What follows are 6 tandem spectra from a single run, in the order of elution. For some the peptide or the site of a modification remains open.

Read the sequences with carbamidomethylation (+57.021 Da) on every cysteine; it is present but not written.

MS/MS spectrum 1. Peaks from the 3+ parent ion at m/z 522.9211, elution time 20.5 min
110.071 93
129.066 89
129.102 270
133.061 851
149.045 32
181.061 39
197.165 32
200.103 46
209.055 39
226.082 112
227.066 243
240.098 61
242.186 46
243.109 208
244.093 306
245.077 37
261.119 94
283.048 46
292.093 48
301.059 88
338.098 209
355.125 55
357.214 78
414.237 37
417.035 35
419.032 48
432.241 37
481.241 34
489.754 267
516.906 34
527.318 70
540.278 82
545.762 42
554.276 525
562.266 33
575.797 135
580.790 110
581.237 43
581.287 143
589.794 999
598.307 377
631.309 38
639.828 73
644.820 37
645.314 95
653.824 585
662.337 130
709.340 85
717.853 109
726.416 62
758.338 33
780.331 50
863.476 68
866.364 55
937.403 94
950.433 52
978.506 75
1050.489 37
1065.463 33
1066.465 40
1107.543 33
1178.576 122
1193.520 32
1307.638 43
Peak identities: none
Interpretation: no reliable match

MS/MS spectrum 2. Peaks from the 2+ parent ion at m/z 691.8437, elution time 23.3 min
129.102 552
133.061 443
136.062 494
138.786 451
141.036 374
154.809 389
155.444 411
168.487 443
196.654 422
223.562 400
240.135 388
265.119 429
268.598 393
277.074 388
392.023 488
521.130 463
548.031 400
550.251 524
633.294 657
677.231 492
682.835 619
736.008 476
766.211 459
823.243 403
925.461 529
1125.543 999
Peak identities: y9 1125.54, b2-17 240.14, precursor-17^2 682.84
Interpretation: KQRHCTPSPDR with an M+1 precursor
Posterior probability: 60%
Other candidates: something else 40%

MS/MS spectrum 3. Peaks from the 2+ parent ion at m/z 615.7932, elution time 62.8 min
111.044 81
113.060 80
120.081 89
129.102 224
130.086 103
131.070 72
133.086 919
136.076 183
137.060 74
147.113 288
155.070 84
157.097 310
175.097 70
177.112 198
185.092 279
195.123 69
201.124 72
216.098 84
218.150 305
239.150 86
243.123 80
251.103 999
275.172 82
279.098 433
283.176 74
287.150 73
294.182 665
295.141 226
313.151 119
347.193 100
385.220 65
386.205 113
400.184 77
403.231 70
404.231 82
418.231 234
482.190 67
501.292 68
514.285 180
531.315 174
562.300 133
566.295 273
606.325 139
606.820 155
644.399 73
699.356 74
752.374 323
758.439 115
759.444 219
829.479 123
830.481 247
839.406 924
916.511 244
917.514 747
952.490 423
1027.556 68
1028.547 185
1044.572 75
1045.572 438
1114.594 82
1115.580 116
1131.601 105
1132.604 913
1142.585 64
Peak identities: y1 147.11, y2 275.17, y3 403.23, y4 566.30, y5 752.37, y6 839.41, y7 952.49, b2 279.10, y1-18 129.10, y1-17 130.09, y3-18 385.22, y3-17 386.21, a2 251.10, immonium Y 136.08
Interpretation: N[Deamidated]YLSWYQQK
Posterior probability: 98%
Chemical formula: C58H79N13O17
Precursor mass error: +0.1 ppm
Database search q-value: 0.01

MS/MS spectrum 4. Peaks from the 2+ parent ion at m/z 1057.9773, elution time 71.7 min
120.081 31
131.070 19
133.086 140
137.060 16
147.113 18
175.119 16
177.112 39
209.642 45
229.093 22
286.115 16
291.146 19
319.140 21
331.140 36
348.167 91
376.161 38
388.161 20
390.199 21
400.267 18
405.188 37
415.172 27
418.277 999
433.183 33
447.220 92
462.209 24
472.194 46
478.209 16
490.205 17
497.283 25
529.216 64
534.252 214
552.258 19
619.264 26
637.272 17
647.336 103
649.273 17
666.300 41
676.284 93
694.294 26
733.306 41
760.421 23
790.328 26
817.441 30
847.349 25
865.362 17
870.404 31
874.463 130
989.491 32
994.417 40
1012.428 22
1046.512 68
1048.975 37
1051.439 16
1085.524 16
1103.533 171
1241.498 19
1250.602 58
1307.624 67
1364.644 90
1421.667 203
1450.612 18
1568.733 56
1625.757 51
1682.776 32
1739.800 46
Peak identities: y1 175.12, y16 1682.78, y17 1739.80, y17^2 870.40, b4 319.14, b5 376.16, b6 433.18, b6-18 415.17, a4 291.15, a5 348.17, a6 405.19, precursor-18^2 1048.98, immonium F 120.08
Interpretation: GGFGGGSCQLGGGRGVSTCSTR
Posterior probability: 60%
Other candidates: something else 40%

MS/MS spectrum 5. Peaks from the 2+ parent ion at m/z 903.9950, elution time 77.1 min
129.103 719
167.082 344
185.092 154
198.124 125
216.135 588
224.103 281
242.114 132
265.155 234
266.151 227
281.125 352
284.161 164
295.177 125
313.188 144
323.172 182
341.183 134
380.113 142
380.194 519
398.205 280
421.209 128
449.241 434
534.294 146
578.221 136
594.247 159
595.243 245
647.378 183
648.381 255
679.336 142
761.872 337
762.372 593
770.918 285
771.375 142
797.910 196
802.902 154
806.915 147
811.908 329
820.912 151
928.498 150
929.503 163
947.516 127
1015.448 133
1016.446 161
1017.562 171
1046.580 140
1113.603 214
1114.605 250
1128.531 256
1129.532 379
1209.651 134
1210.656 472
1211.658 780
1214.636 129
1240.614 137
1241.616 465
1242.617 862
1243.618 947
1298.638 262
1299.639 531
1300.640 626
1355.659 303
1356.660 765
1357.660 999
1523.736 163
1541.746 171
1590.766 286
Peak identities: y5 647.38, y9 1017.56, y10 1114.61, y11 1211.66, b3 313.19, y1-18 129.10, b3-18 295.18, b14-18 1356.66, b14-17 1357.66, b14-17^2 679.34, y5+i 648.38
Interpretation: KPSPSPPPPTATESRKK with an M+2 precursor
Posterior probability: 70%
Other candidates: something else 30%

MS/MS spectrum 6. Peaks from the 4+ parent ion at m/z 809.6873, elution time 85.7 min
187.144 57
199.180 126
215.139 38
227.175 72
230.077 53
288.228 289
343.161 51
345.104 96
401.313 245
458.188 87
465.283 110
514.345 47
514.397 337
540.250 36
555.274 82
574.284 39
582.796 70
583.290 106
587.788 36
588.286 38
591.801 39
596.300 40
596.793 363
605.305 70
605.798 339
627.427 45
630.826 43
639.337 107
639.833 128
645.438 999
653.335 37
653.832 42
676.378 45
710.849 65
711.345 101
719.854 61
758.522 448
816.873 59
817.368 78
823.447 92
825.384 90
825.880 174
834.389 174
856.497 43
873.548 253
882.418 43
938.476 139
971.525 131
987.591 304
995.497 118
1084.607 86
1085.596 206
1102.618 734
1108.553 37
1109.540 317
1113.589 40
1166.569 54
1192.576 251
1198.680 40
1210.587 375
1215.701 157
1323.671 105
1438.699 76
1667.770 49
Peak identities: none
Interpretation: not identified

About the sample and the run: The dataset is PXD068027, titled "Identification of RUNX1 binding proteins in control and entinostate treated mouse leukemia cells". Organism of origin: Mus musculus. Sample conditions: strain: CM+ leukemia cells (Cbfb+/56M, Mx1-Cre+), mixed C57BL/6;129S background; material: leukemia cells, nuclear lysate; health: acute myeloid leukemia; treatment: entinostat; time: 24 h; extract: anti-RUNX1 immunoprecipitation. Digested with trypsin. Instrument: Orbitrap Fusion Lumos, HCD.